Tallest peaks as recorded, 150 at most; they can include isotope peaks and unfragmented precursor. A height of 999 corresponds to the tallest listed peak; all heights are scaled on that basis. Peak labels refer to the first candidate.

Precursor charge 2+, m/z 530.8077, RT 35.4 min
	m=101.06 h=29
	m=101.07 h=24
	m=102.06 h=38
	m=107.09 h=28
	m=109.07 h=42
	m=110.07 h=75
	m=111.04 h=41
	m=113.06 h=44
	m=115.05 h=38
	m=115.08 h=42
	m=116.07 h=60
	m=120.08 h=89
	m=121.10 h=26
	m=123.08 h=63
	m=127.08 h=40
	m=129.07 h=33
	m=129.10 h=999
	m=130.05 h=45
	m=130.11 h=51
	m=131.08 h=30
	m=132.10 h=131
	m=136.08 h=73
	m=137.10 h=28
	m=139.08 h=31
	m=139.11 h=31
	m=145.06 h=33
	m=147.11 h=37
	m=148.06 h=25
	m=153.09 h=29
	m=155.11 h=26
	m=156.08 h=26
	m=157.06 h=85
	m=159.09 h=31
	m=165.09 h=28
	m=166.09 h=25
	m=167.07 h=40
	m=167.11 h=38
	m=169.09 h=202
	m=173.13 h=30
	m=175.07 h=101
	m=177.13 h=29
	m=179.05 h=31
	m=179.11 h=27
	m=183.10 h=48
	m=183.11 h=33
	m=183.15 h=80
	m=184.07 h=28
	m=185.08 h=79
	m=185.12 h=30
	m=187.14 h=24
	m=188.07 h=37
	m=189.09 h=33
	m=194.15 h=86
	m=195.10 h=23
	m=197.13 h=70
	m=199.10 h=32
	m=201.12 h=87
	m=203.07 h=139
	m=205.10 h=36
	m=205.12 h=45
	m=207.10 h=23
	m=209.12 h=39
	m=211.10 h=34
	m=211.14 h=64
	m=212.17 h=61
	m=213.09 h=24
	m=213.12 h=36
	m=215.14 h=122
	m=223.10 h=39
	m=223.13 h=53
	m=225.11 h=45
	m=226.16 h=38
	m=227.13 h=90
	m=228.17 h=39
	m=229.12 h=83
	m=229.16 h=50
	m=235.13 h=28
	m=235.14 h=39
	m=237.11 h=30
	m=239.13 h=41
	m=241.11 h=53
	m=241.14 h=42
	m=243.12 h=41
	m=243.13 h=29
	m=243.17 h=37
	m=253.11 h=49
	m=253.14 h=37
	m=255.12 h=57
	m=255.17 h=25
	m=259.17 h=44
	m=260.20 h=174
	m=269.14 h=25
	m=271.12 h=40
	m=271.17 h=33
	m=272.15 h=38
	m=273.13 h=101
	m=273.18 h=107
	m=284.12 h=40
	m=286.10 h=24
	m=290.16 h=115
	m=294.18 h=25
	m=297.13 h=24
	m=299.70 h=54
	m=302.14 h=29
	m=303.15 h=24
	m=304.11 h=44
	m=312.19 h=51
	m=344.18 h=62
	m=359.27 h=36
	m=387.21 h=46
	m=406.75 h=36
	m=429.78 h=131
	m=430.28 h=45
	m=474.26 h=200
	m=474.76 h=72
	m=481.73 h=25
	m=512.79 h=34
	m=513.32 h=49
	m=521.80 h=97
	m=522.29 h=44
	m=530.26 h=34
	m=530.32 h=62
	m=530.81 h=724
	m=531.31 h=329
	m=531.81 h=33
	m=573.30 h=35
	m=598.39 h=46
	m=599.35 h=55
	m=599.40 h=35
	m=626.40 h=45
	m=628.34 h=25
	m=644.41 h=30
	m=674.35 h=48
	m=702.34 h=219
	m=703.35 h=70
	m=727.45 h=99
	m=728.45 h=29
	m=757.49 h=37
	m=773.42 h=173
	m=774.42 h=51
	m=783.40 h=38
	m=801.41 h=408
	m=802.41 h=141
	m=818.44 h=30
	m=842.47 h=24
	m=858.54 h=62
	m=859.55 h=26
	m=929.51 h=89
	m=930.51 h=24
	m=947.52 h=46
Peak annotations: 102.06 is imm. E | 132.10 is y1+ | 175.07 is a2+ | 203.07 is b2+ | 243.17 is y2-NH3+ | 260.20 is y2+ | 286.10 is b3-H2O+ | 304.11 is b3+ | 359.27 is y3+ | 429.78 is y7++ | 430.28 is y7++ 13C | 513.32 is REVK internal | 521.80 is p-H2O++ | 522.29 is p-NH3++ | 530.81 is p++ | 531.31 is p++ 13C | 531.81 is p++ 13C2 | 573.30 is b5+ | 626.40 is y5-H2O+ | 644.41 is y5+ | 674.35 is a6+ | 702.34 is b6+ | 703.35 is b6+ 13C | 757.49 is y6+ | 773.42 is a7+ | 774.42 is a7+ 13C | 783.40 is b7-H2O+ | 801.41 is b7+ | 802.41 is b7+ 13C | 858.54 is y7+ | 859.55 is y7+ 13C | 929.51 is b8+ | 930.51 is b8+ 13C
Hits:
#1 SDTLREVKL (99%)
Mods: none | Calculated monoisotopic mass: 1059.5924 Da | Precursor error: +7.9 ppm | Explained intensity: 36% | Protein match: Mast cell protease 4 (Mcpt4, P21812) | Organism: Mus musculus | Neutral mass: 1059.601 Da | Residues whose order the peaks leave open: S1-D2

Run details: Material from Mus musculus was analysed. Sample details: material: brain; strain: C57BL/KS; genotype: Lepr db/+; health: lean control; time: age 15 weeks. No protease step here; the peptides were measured undigested. Which fragmentation method? HCD.